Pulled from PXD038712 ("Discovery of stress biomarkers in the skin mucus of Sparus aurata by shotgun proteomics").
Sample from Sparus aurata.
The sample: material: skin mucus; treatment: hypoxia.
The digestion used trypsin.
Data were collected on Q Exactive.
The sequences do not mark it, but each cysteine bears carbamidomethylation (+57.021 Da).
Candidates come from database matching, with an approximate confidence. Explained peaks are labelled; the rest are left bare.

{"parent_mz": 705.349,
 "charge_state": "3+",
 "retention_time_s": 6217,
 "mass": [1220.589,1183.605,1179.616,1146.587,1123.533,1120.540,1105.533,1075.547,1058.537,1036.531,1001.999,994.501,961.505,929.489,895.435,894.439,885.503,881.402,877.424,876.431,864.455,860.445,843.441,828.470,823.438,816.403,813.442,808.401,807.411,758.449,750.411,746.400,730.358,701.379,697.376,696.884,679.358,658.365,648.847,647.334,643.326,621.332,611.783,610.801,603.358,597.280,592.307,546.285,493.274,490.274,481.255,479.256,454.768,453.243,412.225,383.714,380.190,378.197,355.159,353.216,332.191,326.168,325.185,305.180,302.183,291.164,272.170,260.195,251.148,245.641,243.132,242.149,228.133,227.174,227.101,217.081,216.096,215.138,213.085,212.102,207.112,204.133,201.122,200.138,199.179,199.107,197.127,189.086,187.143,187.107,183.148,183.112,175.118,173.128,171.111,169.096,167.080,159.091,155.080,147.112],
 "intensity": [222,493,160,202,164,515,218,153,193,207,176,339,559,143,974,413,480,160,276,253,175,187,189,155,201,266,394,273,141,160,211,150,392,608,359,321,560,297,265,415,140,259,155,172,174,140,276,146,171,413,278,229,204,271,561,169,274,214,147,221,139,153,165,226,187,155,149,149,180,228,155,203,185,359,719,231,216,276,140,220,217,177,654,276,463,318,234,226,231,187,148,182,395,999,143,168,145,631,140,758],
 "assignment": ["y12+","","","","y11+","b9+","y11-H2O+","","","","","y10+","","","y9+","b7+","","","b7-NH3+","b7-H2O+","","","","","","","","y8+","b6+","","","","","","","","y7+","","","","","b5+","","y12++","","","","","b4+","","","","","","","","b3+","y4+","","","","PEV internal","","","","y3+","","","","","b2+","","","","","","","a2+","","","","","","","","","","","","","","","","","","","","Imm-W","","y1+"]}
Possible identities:
#1 EIHLQWSPEVSESLTSGSK, 98%
Mods: none | Elemental formula: C92H144N24O33 | Calculated monoisotopic mass: 2113.0328 Da | Bond coverage: 14 of 18 | Observed mass: 2113.025 Da | Residues the ladder does not order: E1-I2, S13-T15, G17-S18